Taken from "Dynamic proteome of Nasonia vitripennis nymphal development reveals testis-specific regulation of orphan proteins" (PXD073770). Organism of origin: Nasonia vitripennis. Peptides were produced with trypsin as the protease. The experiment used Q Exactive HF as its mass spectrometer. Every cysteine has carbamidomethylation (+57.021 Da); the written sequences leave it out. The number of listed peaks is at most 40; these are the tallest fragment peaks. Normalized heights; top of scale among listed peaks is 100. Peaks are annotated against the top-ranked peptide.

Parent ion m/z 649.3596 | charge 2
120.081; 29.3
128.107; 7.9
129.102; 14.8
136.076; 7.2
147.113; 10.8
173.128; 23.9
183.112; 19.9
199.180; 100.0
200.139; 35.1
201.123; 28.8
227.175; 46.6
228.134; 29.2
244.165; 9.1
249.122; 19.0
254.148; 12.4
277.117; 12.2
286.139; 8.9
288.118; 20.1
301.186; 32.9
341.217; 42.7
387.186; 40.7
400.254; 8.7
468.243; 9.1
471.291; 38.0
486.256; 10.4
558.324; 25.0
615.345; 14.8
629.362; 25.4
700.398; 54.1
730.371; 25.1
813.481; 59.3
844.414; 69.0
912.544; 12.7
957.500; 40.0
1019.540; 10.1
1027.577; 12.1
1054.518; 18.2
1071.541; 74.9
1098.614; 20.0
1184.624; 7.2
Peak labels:
- 129.102: y1-H2O
- 147.113: y1
- 199.180: a2
- 200.139: int. LN-CO
- 227.175: b2
- 228.134: int. LN
- 244.165: y2
- 254.148: int. VGP
- 301.186: y3
- 341.217: b3
- 400.254: y4
- 615.345: y6
- 730.371: y7
- 844.414: y8
- 957.500: y9
- 1054.518: y10-NH3
- 1071.541: y10
- 1184.624: y11
First choice: ILNLNDNTVGPK, probability 0.99
Mass error: +0.7 ppm; Bonds covered: 10 of 11; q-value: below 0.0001; Taxon: Nasonia vitripennis; Observed mass: 1296.705 Da; Stretches of unproven order: N7-T8
Likely co-fragmented peptide: VTADVIAASPNLK/2 at m/z 649.87, with b2 201.123, b4 387.186, y4 471.291, b5 486.256, y5 558.324, y6 629.362, y7 700.398, y8 813.481, y9 912.544, y10 1027.577, y11 1098.614